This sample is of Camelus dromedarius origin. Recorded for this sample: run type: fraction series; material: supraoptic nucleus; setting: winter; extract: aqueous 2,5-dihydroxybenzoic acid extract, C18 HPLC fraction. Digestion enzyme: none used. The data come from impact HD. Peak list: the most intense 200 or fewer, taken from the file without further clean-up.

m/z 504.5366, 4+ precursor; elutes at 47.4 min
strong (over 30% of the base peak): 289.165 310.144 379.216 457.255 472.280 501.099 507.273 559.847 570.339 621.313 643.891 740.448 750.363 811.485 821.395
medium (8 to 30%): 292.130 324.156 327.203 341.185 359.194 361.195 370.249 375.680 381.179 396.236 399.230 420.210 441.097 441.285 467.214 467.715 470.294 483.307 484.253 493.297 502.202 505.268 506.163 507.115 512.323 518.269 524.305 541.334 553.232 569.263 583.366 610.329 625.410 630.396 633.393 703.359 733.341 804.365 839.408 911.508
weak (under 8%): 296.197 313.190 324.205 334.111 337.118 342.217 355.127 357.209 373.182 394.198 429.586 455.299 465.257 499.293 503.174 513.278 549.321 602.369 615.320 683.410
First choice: HIQQNEALAAKAGLLGQPR
Conf.: 99%
Next best: none found
Molecular formula: C87H147N29O26 | Calculated monoisotopic mass: 2014.1072 Da | Mass error: +5.0 ppm | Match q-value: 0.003 | Species: Camelus dromedarius | Order not shown by the fragments: H1-Q3, G16-R19
Fragment assignments: 327.203 int ALAA, 342.217 y6++, 361.195 b3-H2O+, 370.249 int KAGL, 375.680 b6++, 379.216 b3+, 457.255 y4+, 470.294 y9++, 484.253 int IQQN, 507.273 b4+, 541.334 y11++, 570.339 y5+, 621.313 b5+, 633.393 y13++, 733.341 b6-NH3+, 740.448 y7+, 750.363 b6+, 804.365 b7-NH3+, 811.485 y8+, 821.395 b7+